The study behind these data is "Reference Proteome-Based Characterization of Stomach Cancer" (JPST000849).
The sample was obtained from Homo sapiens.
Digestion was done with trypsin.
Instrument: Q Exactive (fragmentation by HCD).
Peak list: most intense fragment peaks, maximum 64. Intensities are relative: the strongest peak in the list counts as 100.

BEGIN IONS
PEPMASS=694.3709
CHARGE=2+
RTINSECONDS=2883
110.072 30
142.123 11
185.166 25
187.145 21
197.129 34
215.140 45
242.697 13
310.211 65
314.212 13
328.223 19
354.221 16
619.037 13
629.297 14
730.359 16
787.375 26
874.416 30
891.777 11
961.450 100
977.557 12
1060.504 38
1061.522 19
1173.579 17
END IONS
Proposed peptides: {"ITLVSSGSGTMGAAK[+8.0142]": "confident"}
PTMs: a heavy SILAC label on K15
Elemental formula: C51[13C]6H102N14[15N]2O21S
Monoisotopic mass: 1386.7268 Da
Order not fixed by the main ion series: I1-T2, S8-M11, G12-K15
Fragment annotation:
ion	m/z
y11	961.450
b3-18	310.211
b2	215.140
y12	1060.504
b2-18	197.129
y10	874.416
y9	787.375
a2	187.145
b3	328.223
y13	1173.579
y4	354.221
y8	730.359